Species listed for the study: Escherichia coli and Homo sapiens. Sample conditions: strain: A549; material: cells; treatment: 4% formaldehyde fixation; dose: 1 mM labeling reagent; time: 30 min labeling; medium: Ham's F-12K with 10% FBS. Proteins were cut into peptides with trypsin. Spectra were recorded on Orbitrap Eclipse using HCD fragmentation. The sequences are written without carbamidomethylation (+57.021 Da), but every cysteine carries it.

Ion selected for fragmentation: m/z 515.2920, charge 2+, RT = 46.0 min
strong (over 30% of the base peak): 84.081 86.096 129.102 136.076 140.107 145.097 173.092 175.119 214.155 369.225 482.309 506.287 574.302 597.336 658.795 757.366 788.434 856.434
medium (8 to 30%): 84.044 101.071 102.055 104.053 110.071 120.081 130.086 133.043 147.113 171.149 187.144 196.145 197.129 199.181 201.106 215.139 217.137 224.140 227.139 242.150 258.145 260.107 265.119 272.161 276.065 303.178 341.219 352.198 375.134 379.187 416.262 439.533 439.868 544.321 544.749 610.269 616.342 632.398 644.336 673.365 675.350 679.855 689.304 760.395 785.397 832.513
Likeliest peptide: QILTPMAQK
Match confidence: 99%
Modified residues: none; Formula: C45H80N12O13S; Calculated mass: 1028.5689 Da; Precursor mass error: +0.6 ppm; Protein match: Pumilio homolog 3 (PUM3, Q15397); Position in protein: 311-319; Species: Homo sapiens; Observed mass: 1028.569 Da
Matched peaks:
Q-NH3 immonium	84.044
K-NH3 immonium	84.081
L/I immonium	86.096
a(1)	101.071
M immonium	104.053
y(1)-H2O	129.102
y(1)-NH3	130.086
y(1)	147.113
a(2)	214.155
b(2)-H2O	224.140
b(2)	242.150
y(2)-NH3	258.145
precursor-H2O 2+	506.287
y(5)	574.302
y(6)	675.350
y(7)	788.434
Apparently also in the isolation window: TAVCDIPPR, charge 2, m/z 514.76; its peaks: b(2) 173.092, y(1) 175.119, b(3) 272.161, y(3) 369.225, y(4) 482.309, y(5) 597.336, y(6) 757.366, y(7) 856.434